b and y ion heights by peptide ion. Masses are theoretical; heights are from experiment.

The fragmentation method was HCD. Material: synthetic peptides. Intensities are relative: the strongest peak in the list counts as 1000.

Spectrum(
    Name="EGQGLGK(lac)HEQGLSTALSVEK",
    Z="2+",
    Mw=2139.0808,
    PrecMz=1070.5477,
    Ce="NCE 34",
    productMz=[147.1128,276.1554,372.1514,375.2238,462.2558,575.3399,646.3770,747.4247,828.4336,834.4567,879.4319,1004.5623,1008.4745,1136.5331,1261.6635,1306.6385,1398.7223,1655.8599],
    RelativeIntensity=[365,511,103,439,1000,375,244,167,112,218,303,220,274,179,292,166,403,157],
    annotation=["y1","y2","b4","y3","y4","y5","y6","y7","y15++","y8","b8","y10","b9","b10","y12","b12","y13","y15"]
)

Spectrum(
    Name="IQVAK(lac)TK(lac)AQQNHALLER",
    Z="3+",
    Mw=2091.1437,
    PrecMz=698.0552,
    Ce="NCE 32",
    productMz=[175.1190,242.1499,304.1616,341.2183,357.2133,530.3297,590.3151,690.3731,740.8970,840.9550,852.4686,926.0078,980.5272,1179.6229,1379.7390],
    RelativeIntensity=[373,1000,196,150,66,127,861,121,937,138,140,298,166,91,105],
    annotation=["y1","b2","y2","b3","b6++","y4","y10++","y11++","y12++","y13++","y7","y15++","y8","y10","y11"]
)

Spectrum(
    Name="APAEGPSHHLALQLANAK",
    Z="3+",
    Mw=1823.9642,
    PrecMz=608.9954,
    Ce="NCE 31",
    productMz=[147.1128,169.0972,202.1186,218.1499,240.1343,322.6899,332.1928,369.1768,403.2299,426.1983,442.7041,499.2462,516.3140,534.7647,539.8220,644.3726,651.8675,655.3360,700.3939,711.8781,728.9046,747.3420,757.4567,793.4259,804.4181,828.4938,828.9445,877.4708,884.4009,941.5778,997.4850,1068.5221,1078.6367,1181.6062,1215.6957,1302.7277,1422.7488,1493.7859],
    RelativeIntensity=[303,1000,23,181,178,16,143,102,164,65,212,240,99,110,187,75,55,47,235,42,521,258,223,313,152,356,801,241,18,186,23,20,189,16,21,19,16,7],
    annotation=["y1","b2","y4++","y2","b3","y6++","y3","b4","y4","b5","b9++","b10++","y5","b11++","y10++","y6","y12++","b13++","y13++","b14++","y14++","b8","y7","y15++","b16++","y8","y16++","y17++","b9","y9","b10","b11","y10","b12","y11","y12","b14","b15"]
)